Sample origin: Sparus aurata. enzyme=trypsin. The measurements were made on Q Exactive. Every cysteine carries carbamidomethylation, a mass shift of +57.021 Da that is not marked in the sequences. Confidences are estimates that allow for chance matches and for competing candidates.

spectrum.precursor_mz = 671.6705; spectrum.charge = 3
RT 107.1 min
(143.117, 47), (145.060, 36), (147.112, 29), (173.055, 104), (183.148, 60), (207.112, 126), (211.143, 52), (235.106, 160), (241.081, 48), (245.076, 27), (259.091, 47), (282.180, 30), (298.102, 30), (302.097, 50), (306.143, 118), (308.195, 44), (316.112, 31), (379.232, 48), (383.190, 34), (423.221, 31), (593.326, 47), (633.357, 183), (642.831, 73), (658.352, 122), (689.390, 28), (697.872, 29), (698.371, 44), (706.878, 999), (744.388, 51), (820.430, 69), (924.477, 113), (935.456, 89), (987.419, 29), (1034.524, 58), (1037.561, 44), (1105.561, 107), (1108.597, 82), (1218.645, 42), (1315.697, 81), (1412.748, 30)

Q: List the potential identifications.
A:
1. GDEEGIPPIAVDMSGLREK, secure

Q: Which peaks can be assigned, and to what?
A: a2+ (145.060); y1+ (147.112); b2+ (173.055); internal-IP-CO (183.148); internal-IP (211.143); internal-EE-H2O (241.081); internal-DE (245.076); internal-EE (259.091); internal-PIA (282.180); internal-EEG-H2O (298.102); b3+ (302.097); internal-IPP (308.195); internal-EEG (316.112); internal-PPIA (379.232); internal-PPIAVD (593.326); y12++ (658.352); y6+ (689.390); y13-H2O++ (697.872); y13-NH3++ (698.371); y13++ (706.878); y7+ (820.430); y8+ (935.456); y9+ (1034.524); y10+ (1105.561); y11+ (1218.645); y12+ (1315.697); y13+ (1412.748)

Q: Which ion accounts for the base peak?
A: The annotation at m/z 706.878 is y13++, which stands for the last 13 residues (PPIAVDMSGLREK), charge 2+.

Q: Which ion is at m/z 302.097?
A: The peak at m/z 302.097 is assigned to b3+, which represents the first 3 residues (GDE), charge 1+.

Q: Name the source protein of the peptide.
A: Lymphocyte cytosolic protein 1 (L-plastin) (LCP1, A0A671TQQ4), residues 304 to 322.

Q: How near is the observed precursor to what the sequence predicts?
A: The error is +0.6 ppm relative to the theoretical m/z of 671.6701.